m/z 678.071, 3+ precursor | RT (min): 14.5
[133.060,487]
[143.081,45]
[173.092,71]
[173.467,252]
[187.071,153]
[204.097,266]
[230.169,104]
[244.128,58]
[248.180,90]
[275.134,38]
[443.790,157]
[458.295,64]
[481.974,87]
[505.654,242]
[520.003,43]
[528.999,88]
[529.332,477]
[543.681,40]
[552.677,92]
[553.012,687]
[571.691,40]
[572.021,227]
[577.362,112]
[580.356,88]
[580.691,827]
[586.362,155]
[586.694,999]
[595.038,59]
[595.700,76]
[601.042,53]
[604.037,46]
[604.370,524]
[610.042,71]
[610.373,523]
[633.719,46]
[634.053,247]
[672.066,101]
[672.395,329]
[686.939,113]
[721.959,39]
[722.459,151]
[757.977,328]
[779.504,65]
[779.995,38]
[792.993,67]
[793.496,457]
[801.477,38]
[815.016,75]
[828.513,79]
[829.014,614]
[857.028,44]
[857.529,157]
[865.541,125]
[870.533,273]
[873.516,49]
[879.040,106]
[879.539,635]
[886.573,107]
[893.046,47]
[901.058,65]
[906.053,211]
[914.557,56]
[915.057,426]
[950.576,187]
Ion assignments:
* 879.539 = b11++
* 829.014 = b10++
* 133.060 = y1+
* 793.496 = b9++
* 915.057 = b12++
* 672.395 = precursor-NH3+++
* 757.977 = b8++
* 870.533 = b11-H2O++
* 204.097 = y2+
* 906.053 = b12-H2O++
* 950.576 = b13++
* 443.790 = b4++
* 187.071 = y2-NH3+
* 722.459 = b7++
* 686.939 = b6++
* 886.573 = b4+
* 230.169 = intact tag
* 672.066 = precursor-H2O+++
* 244.128 = int. AAT
* 275.134 = y3+
Proposed sequence: [TMT6plex]-K[TMT6plex]LADK[TMT6plex]EAAAATAAN
Reliability: 0.99
Next best: none in contention
PTMs: a TMT 6/10/11-plex tag on the N-terminus, a TMT 6/10/11-plex tag on K1 and a TMT 6/10/11-plex tag on K5 | Calculated monoisotopic mass: 2031.1933 Da | Intensity explained: 41% | Bonds covered: 9 of 13 | Protein: HTH La-type RNA-binding domain-containing protein (CTHT_0009940, G0S0G5) | Organism: Chaetomium thermophilum | Neutral mass: 2031.191 Da | Stretches of unproven order: K1-D4, K5-E6

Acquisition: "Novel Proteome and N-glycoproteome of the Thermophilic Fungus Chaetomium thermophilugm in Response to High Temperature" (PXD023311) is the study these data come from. Derived from Thermochaetoides thermophila. Recorded for this sample: strain: CGMCC 3.17990; material: mycelium; medium: CCM medium; time: 3 days growth; temperature: 30, 50 and 55 °C mixed in one TMT set; fraction: 5. Digested with trypsin. Fragmentation: HCD; instrument: Q Exactive Plus.